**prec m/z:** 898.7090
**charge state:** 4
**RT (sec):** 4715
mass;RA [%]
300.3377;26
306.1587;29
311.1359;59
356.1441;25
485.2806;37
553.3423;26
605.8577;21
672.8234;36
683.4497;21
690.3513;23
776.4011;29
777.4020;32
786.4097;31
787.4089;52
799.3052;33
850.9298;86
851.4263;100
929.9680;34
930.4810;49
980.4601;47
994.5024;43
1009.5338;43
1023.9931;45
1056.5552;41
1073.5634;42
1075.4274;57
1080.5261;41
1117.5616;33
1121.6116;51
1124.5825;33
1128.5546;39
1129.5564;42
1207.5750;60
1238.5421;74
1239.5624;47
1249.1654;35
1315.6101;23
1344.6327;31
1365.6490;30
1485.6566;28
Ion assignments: y(2) +MR = 306.1587 | y(8) = 980.4601 | y(10) +NL = 1207.5750 | y(11) +H = 1344.6327 | y(11) 2+ = 672.8234 | b(18) 2+ = 1124.5825
Possible sequences:
1) IEIEKLQWLHQQELAEMKHNLELTMAEMR [60%]
2) something unlisted [40%]
Precursor neutral mass: 3590.807 Da

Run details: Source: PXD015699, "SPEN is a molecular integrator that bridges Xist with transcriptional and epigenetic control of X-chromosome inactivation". Derived from Mus musculus. Conditions of this sample: material: nuclear extract; extract: GFP-trap immunoprecipitate. Enzymatic digestion was performed using trypsin. Tandem mass spectra were obtained on Q Exactive HF-X by means of HCD fragmentation.